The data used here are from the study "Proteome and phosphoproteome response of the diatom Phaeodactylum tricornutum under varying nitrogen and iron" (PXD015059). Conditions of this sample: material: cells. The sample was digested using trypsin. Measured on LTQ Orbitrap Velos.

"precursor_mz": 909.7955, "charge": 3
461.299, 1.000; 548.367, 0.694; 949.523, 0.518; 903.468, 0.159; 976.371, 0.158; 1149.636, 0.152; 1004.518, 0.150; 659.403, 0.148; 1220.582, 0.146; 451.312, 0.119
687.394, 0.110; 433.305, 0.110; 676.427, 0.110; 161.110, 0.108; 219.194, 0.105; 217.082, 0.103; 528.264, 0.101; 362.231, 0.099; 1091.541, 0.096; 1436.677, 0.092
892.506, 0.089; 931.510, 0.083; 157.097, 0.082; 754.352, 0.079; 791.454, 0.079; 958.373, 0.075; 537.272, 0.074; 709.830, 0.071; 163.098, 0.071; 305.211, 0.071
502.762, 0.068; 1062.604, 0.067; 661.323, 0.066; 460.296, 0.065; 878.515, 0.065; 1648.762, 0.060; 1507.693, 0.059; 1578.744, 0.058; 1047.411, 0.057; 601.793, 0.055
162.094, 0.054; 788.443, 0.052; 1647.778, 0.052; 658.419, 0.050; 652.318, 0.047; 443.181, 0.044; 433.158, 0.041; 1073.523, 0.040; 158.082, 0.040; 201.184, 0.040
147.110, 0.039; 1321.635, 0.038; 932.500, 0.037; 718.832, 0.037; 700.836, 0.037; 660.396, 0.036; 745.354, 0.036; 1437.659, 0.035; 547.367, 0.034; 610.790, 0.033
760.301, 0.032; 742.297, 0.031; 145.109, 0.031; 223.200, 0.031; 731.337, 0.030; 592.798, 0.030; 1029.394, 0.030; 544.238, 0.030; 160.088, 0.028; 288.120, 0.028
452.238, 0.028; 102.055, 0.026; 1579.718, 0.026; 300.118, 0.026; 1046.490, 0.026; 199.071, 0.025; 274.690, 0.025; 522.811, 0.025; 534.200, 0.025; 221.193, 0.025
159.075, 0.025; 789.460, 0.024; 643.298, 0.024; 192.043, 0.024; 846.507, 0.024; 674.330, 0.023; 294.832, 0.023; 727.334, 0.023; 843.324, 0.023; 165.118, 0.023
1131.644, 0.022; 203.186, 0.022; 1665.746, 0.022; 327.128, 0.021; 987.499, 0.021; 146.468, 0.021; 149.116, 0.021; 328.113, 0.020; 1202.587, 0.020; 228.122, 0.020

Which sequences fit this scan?
(itraq8)-GVPETDTSETDAASLGTDQPK(itraq8) (99%)

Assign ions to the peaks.
451.312 y1, 548.367 y2, 274.690 y2^2, 676.427 y3, 791.454 y4, 892.506 y5, 949.523 y6, 1062.604 y7, 1149.636 y8, 362.231 b1, 461.299 b2, 687.394 b4, 788.443 b5, 903.468 b6, 1004.518 b7, 1091.541 b8, 1220.582 b9, 1321.635 b10, 1436.677 b11, 1507.693 b12, 1578.744 b13, 1665.746 b14, 658.419 y3-18, 659.403 y3-17, 931.510 y6-18, 932.500 y6-17, 1131.644 y8-18, 1073.523 b8-18, 1202.587 b9-18, 1647.778 b14-18, 433.305 a2, 159.075 AS internal, 199.071 TD-18 internal, 217.082 TD internal, 288.120 TDA internal, 102.055 imm E, 305.211 tag ion